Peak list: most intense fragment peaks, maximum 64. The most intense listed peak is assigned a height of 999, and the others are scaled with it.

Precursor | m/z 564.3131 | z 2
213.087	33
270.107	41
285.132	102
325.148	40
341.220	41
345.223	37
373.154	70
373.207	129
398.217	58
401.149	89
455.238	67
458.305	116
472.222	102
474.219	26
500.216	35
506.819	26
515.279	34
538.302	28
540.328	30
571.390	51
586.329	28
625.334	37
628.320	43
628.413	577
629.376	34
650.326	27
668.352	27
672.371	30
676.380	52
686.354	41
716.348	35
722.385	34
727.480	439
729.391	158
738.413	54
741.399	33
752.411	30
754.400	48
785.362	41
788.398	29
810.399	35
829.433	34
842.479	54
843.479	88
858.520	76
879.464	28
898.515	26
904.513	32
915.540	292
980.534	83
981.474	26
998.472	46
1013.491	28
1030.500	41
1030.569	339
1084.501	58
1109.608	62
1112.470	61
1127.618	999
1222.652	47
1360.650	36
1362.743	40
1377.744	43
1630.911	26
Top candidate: PDGMVGLIIGR
Confidence: 99%
Modified residues: none | Error: -4.6 ppm | Cleavages seen: 8 of 10 | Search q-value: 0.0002
Peak identities:
213.087	33 b2+
270.107	41 b3+
285.132	102 ?
325.148	40 ?
341.220	41 ?
345.223	37 y3+
373.154	70 a4+
373.207	129 ?
398.217	58 ?
401.149	89 b4+
455.238	67 ?
458.305	116 y4+
472.222	102 a5+
474.219	26 ?
500.216	35 b5+
506.819	26 ?
515.279	34 ?
538.302	28 ?
540.328	30 ?
571.390	51 y5+
586.329	28 ?
625.334	37 ?
628.320	43 ?
628.413	577 y6+
629.376	34 ?
650.326	27 ?
668.352	27 ?
672.371	30 ?
676.380	52 ?
686.354	41 ?
716.348	35 ?
722.385	34 ?
727.480	439 y7+
729.391	158 ?
738.413	54 ?
741.399	33 ?
752.411	30 ?
754.400	48 ?
785.362	41 ?
788.398	29 ?
810.399	35 ?
829.433	34 ?
842.479	54 ?
843.479	88 ?
858.520	76 y8+
879.464	28 ?
898.515	26 y9-NH3+
904.513	32 ?
915.540	292 y9+
980.534	83 ?
981.474	26 ?
998.472	46 ?
1013.491	28 ?
1030.500	41 ?
1030.569	339 y10+
1084.501	58 ?
1109.608	62 ?
1112.470	61 ?
1127.618	999 p+
1222.652	47 ?
1360.650	36 ?
1362.743	40 ?
1377.744	43 ?
1630.911	26 ?

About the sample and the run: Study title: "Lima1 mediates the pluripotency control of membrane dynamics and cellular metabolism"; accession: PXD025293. Species: Mus musculus. Recorded for this sample: treatment: proximity-dependent biotinylation of Lima1 interactors; extract: anti-biotin antibody enrichment of biotinylated peptides. Enzyme: trypsin. Spectra from timsTOF Pro. Where isotope peaks gave a fragment's charge, it was converted to its singly charged m/z.